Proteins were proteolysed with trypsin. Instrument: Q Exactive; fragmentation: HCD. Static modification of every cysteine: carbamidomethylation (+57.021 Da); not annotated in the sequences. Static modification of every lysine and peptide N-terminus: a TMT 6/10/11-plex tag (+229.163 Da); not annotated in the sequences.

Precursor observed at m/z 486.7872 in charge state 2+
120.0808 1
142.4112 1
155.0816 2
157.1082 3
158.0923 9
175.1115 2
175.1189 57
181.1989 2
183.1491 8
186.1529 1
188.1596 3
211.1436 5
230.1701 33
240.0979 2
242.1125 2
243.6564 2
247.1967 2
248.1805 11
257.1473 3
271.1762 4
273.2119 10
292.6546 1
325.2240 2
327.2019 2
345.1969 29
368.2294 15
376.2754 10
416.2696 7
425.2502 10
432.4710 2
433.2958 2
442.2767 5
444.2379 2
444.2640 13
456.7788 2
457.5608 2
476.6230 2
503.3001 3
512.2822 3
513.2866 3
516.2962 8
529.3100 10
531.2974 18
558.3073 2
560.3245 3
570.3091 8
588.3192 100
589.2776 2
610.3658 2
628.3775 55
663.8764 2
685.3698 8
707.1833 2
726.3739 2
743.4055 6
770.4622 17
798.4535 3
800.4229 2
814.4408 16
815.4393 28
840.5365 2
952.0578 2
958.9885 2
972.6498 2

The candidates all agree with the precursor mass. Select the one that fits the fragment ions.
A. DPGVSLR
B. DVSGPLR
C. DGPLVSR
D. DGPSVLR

The peptide is DVSGPLR (B).

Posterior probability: 0.99
Peak labels: {"GP internal": 155.0816, "y1-H2O": 157.1082, "y1-NH3": 158.0923, "y1": 175.1189, "PL-CO internal": 183.1491, "PL internal": 211.1436, "whole tag": 230.1701, "SGP internal": 242.1125, "y2-NH3": 271.1762, "b1": 345.1969, "y3-NH3": 368.2294, "a2": 416.2696, "y4-NH3": 425.2502, "y4": 442.2767, "b2": 444.2640, "a3": 503.3001, "y5-NH3": 512.2822, "b3-H2O": 513.2866, "y5": 529.3100, "b3": 531.2974, "a4": 560.3245, "b4-H2O": 570.3091, "b4": 588.3192, "y6-H2O": 610.3658, "y6": 628.3775, "b5": 685.3698, "a6": 770.4622, "b6": 798.4535}